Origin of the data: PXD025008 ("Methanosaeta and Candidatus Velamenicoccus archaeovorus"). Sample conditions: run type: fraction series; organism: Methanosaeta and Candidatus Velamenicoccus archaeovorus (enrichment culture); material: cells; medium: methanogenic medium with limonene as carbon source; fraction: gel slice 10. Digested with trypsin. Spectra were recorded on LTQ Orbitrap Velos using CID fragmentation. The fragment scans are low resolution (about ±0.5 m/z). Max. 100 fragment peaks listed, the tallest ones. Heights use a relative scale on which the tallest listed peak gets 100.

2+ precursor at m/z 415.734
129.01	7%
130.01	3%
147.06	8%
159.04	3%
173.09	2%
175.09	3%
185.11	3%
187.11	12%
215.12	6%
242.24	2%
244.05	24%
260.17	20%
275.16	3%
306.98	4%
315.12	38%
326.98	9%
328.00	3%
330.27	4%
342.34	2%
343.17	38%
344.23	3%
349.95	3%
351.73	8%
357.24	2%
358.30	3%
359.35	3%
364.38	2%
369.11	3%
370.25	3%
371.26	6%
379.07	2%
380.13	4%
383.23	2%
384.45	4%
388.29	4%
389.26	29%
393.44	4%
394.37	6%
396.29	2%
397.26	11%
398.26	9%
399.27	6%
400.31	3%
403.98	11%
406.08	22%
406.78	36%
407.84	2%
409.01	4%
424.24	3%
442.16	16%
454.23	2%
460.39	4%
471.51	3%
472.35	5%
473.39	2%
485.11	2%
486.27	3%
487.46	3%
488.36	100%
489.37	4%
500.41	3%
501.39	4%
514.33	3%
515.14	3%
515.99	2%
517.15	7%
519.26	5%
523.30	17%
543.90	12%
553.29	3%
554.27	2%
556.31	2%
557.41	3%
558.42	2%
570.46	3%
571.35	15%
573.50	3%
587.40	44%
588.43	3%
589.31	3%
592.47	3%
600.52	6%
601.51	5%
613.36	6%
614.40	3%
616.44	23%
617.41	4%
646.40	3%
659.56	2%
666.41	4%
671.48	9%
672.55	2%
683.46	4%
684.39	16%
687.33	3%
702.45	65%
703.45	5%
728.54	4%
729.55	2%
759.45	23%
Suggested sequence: AGDVVEIK - 0.99
Modified residues: none
Formula: C36H63N9O13
Theoretical neutral mass: 829.4545 Da
Cleavages seen: 7 of 7
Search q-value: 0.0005
Order taken from the database: none
Peak assignments: 147.06 (y1) | 242.24 (y2-18) | 244.05 (b3) | 260.17 (y2) | 343.17 (b4) | 351.73 (y6^2) | 389.26 (y3) | 406.78 (precursor-18^2) | 424.24 (b5-18) | 442.16 (b5) | 488.36 (y4) | 489.37 (y4 13C) | 553.29 (b6-18) | 571.35 (b6) | 587.40 (y5) | 588.43 (y5 13C) | 666.41 (b7-18) | 684.39 (b7) | 702.45 (y6) | 703.45 (y6 13C) | 759.45 (y7)